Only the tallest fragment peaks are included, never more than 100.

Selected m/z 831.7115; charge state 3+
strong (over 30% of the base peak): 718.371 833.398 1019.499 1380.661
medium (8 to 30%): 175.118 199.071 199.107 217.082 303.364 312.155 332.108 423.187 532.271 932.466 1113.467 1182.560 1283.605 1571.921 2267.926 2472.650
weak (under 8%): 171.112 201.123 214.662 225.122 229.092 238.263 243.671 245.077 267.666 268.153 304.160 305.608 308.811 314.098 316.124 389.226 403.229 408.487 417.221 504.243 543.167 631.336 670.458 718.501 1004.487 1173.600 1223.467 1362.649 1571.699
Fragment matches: [(175.118, "y1+"), (304.160, "y2+"), (403.229, "y3+"), (532.271, "y4+"), (631.336, "y5+"), (718.371, "y6+"), (833.398, "y7+"), (932.466, "y8+"), (1019.499, "y9+"), (1182.560, "y10+"), (1283.605, "y11+"), (1380.661, "y12+"), (225.122, "b2+"), (312.155, "b3+"), (1113.467, "b10+"), (1362.649, "y12-H2O+"), (423.187, "b4-H2O+"), (171.112, "internal-PT-CO"), (199.071, "internal-SE-H2O"), (199.107, "internal-PT"), (201.123, "internal-LS"), (217.082, "internal-SE"), (229.092, "internal-NN"), (245.077, "internal-ED"), (314.098, "internal-SED-H2O"), (316.124, "internal-SNN"), (332.108, "internal-SED")]
Possible peptides:
1. [Gln->pyro-Glu]-QLSEDESNNLPTYSVDSVEVER | very strong, 99%
Molecular formula: C104H161N27O44
Theoretical neutral mass: 2492.1191 Da
Precursor error: -2.6 ppm
Intensity explained: 80%
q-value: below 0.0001
Organism: Schistosoma mansoni
Residues whose order the peaks leave open: Q1-L2, E4-L10

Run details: Sampled organism(s): Schistosoma mansoni. The proteins underwent trypsin digestion. Data were collected on Q Exactive HF.